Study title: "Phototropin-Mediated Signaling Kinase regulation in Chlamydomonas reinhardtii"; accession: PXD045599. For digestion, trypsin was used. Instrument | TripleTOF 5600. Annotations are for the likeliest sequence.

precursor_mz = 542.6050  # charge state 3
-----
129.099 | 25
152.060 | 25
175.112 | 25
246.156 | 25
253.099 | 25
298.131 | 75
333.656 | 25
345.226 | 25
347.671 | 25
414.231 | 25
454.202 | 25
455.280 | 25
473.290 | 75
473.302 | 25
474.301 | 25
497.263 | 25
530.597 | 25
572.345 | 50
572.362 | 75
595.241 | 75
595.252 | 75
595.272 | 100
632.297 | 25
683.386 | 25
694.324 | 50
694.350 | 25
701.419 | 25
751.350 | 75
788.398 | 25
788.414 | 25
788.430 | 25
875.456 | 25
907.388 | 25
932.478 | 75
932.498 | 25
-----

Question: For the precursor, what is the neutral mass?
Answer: 1624.793 Da, calculated as (m/z − 1.00728) × 3.

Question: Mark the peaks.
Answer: 246.156 [y2 +AR]; 345.226 [y3 +V]; 473.290 [y4 +Q]; 572.345 [y5 +V]; 788.430 [y7 +SE]; 875.456 [y8 +S]; 932.478 [y9 +G]; 595.252 [b5]; 298.131 [b5 2+]; 694.324 [b6 +V]; 347.671 [b6 2+]; 751.350 [b7 +G]; 683.386 [y6-H2O]; 907.388 [b9-H2O]; 454.202 [b9-H2O 2+]; 632.297 [b12-H2O 2+]

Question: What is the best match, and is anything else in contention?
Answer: {"RHDADVGSSEVQVAR": "almost certain, 99%"}

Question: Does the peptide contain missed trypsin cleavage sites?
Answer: The number of missed sites is 1: after R1.

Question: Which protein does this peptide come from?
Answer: 30S ribosomal protein S15 (CHLRE_06g264300v5, A8HWZ8), residues 52 to 66.